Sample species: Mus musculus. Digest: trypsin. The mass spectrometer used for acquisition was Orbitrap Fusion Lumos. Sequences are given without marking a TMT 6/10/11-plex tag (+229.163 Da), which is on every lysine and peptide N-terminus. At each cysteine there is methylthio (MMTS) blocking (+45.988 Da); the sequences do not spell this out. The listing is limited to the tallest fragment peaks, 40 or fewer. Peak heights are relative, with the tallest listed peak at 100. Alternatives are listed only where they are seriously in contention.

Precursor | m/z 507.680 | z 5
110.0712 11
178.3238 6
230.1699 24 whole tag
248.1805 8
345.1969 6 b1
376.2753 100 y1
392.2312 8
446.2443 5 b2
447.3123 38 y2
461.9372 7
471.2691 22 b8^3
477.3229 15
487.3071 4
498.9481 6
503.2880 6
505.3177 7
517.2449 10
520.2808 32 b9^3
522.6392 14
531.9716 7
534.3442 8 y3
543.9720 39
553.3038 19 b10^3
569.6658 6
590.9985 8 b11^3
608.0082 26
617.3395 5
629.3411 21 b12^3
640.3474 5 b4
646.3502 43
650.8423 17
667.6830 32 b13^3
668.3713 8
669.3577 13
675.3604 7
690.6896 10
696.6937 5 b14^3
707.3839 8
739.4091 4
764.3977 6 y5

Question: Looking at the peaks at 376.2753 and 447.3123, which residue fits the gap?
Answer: The spacing of 71.0370 matches alanine (A), whose residue mass is 71.0371.

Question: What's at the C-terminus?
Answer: That is lysine (K).

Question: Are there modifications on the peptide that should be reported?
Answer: Yes (oxidation on M9).

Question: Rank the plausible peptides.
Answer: DTPPKREEM(+15.99)VLDDSAK
Certainty: confident, 99%

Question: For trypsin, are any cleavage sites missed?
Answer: Uncut after K5 and R6; total 2.

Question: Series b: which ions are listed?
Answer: b1, b2, b4, b8, b9, b10, b11, b12, b13 and b14.

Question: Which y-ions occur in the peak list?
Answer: y1, y2, y3 and y5.